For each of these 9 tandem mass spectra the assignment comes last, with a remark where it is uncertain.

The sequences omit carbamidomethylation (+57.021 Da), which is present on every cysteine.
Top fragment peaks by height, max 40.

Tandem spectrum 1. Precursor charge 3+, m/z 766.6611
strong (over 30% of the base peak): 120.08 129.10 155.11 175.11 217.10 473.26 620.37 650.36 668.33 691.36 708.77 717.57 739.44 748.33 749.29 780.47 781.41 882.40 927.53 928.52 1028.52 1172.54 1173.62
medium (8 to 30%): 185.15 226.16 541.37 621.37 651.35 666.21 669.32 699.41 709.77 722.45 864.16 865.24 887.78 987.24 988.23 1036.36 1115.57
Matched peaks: none made
Possible sequences: no confident match

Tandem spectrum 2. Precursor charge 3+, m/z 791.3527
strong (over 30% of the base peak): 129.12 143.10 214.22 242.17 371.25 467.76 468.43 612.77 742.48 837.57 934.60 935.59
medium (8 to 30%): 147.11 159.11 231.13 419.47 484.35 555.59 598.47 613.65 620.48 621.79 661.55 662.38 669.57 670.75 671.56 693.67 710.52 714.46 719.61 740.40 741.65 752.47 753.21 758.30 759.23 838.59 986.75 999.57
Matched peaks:
147.11,y1 +K
598.47,y5
669.57,y6 +A
740.40,y7 +A
837.57,y8 +P
419.47,y8(2+)
934.60,y9 +P
467.76,y9(2+)
143.10,b2(2+) +KR
129.12,y1-H2O
620.48,b10-H3PO4(2+)
670.75,b11-H3PO4(2+)
484.35,y4-NH3 or b4-NH3
719.61,b12-H3PO4(2+) or b11(2+)
838.59,y8+i
935.59,y9+i
Possible sequences:
* KRESES[+79.9663]ES[+79.9663]DETPPAAPQLIK, 35%
* KRES[+79.9663]ESES[+79.9663]DETPPAAPQLIK, 25%
* KRES[+79.9663]ES[+79.9663]ESDETPPAAPQLIK, 20%

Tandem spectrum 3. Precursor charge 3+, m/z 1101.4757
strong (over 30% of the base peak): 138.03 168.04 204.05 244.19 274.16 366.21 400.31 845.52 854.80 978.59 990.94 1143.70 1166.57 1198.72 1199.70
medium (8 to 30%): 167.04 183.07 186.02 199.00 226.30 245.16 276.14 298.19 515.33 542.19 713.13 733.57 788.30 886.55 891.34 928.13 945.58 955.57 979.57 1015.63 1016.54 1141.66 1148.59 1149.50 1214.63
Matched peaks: none made
Possible sequences: unknown

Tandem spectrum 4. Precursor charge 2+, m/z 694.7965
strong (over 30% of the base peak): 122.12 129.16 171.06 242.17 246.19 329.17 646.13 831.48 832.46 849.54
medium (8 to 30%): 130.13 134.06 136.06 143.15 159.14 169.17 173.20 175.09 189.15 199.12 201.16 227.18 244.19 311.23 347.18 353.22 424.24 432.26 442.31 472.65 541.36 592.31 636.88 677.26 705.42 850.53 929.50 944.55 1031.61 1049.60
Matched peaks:
175.09,y1 +R
246.19,y2 +A
432.26,y4 +AD
592.31,y5 +C
705.42,y6 +L
353.22,y6(2+)
189.15,b2 +TS
347.18,b4 +AS
831.48,y8-H3PO4
944.55,y9-H3PO4
1031.61,y10-H3PO4
171.06,b2-H2O
242.17,b3-H2O
329.17,b4-H2O
442.31,b5-H2O
646.13,precursor-H3PO4(2+)
832.46,y8-H3PO4+i
Possible sequences:
* TSASIGS[+79.9663]LCADAR, 98%
Precursor error: -1.3 ppm | Source protein: Myelin proteolipid protein (PLP1, P60201) | Protein's organism: Homo sapiens

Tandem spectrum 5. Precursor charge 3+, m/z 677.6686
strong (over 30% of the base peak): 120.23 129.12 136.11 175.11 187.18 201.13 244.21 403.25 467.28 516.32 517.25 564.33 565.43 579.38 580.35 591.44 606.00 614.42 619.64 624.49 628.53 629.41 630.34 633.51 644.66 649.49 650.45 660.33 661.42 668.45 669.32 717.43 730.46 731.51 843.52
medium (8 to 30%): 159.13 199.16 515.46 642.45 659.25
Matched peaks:
175.11,y1 +R
403.25,y3 +NN
516.32,y4 +L
629.41,y5 +L
730.46,y6 +T
843.52,y7 +I
159.13,b2 +GT
467.28,b5-H3PO4
642.45,b12-H2O(2+)
644.66,precursor-H3PO4(3+)
517.25,y4+i
630.34,y5+i
731.51,y6+i
Possible sequences:
* GTPQT[+79.9663]PKDDPAITLLNNR, 90%
* GT[+79.9663]PQTPKDDPAITLLNNR, 10%
Precursor error: +0.3 ppm | Source protein: Metal transporter CNNM1 (CNNM1, Q9NRU3) | Protein's organism: Homo sapiens

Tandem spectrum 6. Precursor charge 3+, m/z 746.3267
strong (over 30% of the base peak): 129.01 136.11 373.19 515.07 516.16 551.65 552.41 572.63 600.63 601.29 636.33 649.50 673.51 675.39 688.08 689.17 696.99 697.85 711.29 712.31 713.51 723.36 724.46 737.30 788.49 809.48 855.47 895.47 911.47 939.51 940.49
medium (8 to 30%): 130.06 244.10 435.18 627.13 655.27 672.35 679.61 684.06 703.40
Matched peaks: none made
Possible sequences: unknown

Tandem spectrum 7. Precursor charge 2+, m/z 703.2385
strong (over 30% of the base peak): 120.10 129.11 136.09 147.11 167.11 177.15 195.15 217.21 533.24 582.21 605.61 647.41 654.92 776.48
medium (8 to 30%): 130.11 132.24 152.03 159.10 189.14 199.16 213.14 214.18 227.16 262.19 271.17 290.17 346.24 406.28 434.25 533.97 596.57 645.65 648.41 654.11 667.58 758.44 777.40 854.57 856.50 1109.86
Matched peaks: none made
Possible sequences: not identified

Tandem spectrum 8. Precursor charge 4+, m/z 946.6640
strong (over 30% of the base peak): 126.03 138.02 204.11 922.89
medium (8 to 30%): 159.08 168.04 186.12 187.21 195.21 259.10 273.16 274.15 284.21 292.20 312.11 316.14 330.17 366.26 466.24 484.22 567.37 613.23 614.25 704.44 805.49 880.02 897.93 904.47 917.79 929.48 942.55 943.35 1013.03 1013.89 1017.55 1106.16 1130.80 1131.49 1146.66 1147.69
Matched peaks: none made
Possible sequences: not identified

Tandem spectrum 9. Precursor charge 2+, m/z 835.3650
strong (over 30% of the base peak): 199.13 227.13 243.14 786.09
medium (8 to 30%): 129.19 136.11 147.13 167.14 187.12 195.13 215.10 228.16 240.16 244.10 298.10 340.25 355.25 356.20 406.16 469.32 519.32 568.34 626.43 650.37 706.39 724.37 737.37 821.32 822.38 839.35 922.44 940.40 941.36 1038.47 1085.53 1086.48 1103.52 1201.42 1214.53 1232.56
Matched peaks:
147.13,y1 +K
568.34,y4 +YEE
822.38,y6 +SS[+79.9663]
1038.47,y8 +TD
1201.42,y9 +Y
227.13,b2 +LL
340.25,b3 +L
469.32,b4 +E
129.19,y1-H2O
724.37,y6-H3PO4
839.35,y7-H3PO4
940.40,y8-H3PO4
1103.52,y9-H3PO4
1232.56,y10-H3PO4
199.13,a2
786.09,precursor-H3PO4(2+)
136.11,imm Y
941.36,y8-H3PO4+i
Possible sequences:
* LLLEYTDSS[+79.9663]YEEK, 55%
* LLLEYTDS[+79.9663]SYEEK, 40%

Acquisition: Sampled organism(s): Homo sapiens. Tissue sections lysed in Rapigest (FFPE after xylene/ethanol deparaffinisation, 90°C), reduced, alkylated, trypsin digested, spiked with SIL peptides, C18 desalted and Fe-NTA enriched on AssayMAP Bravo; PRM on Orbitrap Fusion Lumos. Instrument: Orbitrap Fusion Lumos. MS2 resolution: low (0.5 m/z tolerance).